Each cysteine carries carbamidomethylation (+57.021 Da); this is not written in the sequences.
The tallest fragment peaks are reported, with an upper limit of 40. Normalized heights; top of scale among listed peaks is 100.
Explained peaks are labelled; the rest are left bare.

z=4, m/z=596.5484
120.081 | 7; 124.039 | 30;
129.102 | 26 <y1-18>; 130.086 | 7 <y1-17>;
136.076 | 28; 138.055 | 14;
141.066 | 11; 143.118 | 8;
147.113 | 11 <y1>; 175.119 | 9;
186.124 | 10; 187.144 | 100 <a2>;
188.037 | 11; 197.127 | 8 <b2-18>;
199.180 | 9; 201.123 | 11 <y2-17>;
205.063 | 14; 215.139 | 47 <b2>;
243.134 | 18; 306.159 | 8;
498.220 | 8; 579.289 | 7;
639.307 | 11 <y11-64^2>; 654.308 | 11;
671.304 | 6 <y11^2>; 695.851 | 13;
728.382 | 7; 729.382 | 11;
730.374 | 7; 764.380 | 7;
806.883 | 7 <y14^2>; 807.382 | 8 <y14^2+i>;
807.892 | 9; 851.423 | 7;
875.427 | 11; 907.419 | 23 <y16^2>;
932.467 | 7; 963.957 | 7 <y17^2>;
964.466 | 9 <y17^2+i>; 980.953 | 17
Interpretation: TIELISNGTIK[Methyl]EDM[Oxidation]DSKEMAK
Confidence in the match: very low
Alternative assignments: TIELISNGTIKEDM[Oxidation]DSK[Methyl]EMAK (very low); TIELISNGTIKED[Methyl]M[Oxidation]DSKEMAK (very low); TIELISNGTIKEDM[Oxidation]D[Methyl]SKEMAK (very low)
The fragments leave the site open.
Observed mass: 2382.164 Da

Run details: Experimental condition: organism: Metallosphaera javensis; material: whole cells; treatment: none (host monoculture). The protease used was trypsin. The measurements used Orbitrap Exploris 480 as the mass spectrometer and HCD for fragmentation.